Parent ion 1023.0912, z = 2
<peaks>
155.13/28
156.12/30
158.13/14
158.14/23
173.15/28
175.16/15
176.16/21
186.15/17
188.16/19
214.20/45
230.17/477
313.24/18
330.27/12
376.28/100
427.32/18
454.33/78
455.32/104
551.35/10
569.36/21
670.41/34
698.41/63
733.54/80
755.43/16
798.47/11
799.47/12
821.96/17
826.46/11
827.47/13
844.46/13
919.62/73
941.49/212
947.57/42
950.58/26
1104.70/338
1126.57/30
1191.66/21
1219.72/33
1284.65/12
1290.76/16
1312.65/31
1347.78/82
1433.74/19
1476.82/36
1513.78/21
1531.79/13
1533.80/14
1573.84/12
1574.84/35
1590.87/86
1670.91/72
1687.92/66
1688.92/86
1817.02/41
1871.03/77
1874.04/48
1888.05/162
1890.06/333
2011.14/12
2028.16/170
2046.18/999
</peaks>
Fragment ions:
230.17 → whole tag
330.27 → a1
376.28 → y1
427.32 → a2
455.32 → b2
551.35 → b3-H2O
569.36 → b3
670.41 → a4
698.41 → b4
733.54 → y2
755.43 → b5
798.47 → a6
799.47 → a6 iso1
826.46 → b6
844.46 → y11^2+
919.62 → y3
941.49 → b7
1104.70 → y5
1126.57 → b9
1219.72 → y6
1284.65 → a10
1290.76 → y7
1312.65 → b10
1347.78 → y8
1476.82 → y9
1573.84 → y10-NH3
1590.87 → y10
1687.92 → y11
1688.92 → y11 iso1
Possible sequences:
- K(tmt)PNEGADGQWK(tmt)K(tmt): 0.95
Calculated monoisotopic mass: 2044.1674 Da
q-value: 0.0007
Taxon: Homo sapiens
Neutral mass: 2044.168 Da
Order not shown by the fragments: G8-Q9

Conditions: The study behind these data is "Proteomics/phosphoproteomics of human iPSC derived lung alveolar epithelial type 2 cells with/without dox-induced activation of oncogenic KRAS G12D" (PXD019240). Sample: Homo sapiens. Conditions of this sample: strain: iPSC line with NKX2-1 GFP and SFTPC tdTomato reporters; material: iPSC-derived alveolar epithelial type 2 cells; genotype: doxycycline-inducible KRAS G12D in AAVS1; extract: whole proteome; tmt mix: doxycycline vs vehicle. Protease used: trypsin. The peptides were measured on Q Exactive HF-X. These are deconvoluted peaks, so an ion of higher charge, the precursor included, can appear at its 1+ m/z.